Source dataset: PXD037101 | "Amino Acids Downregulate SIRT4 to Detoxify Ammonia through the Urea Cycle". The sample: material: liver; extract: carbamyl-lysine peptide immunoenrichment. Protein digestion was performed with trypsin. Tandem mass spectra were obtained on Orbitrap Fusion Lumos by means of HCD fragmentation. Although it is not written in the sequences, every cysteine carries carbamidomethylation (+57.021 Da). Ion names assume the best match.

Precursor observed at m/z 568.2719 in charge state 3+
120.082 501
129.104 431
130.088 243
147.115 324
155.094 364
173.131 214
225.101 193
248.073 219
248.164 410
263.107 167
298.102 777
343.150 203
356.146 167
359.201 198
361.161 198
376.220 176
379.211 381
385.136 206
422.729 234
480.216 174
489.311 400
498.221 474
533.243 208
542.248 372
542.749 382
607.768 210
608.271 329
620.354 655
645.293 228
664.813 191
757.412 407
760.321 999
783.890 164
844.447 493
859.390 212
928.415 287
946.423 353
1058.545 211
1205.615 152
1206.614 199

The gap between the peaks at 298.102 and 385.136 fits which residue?
A residue mass of 87.032, that of serine (S), matches the observed gap of 87.034.

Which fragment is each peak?
147.115 -> y1, 248.164 -> y2, 489.311 -> y4, 620.354 -> y5, 757.412 -> y6, 379.211 -> y6^2, 844.447 -> y7, 422.729 -> y7^2, 1058.545 -> y9, 1205.615 -> y10, 298.102 -> b2, 385.136 -> b3, 498.221 -> b4, 645.293 -> b5, 760.321 -> b6, 859.390 -> b7, 946.423 -> b8, 542.248 -> b9^2, 607.768 -> b10^2, 129.104 -> y1-H2O, 130.088 -> y1-NH3, 359.201 -> y3-NH3, 480.216 -> b4-H2O, 928.415 -> b8-H2O, 533.243 -> b9-H2O^2, 225.101 -> int(SH), 248.073 -> int(CS), 263.107 -> int(FD), 343.150 -> int(CSL-H2O), 356.146 -> int(SHM), 361.161 -> int(CSL), 120.082 -> imm(F), 542.749 -> b9^2 isotope, 1206.614 -> y10 isotope

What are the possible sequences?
{"HCSLFDVSHMLQTK": "99%"}

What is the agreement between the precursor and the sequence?
m/z (calc) = 568.2728; error = -1.7 ppm.

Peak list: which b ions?
b2, b3, b4, b5, b6, b7, b8, b9 and b10.

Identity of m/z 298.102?
The peak at m/z 298.102 is b2: the first 2 residues (HC), charge 1+.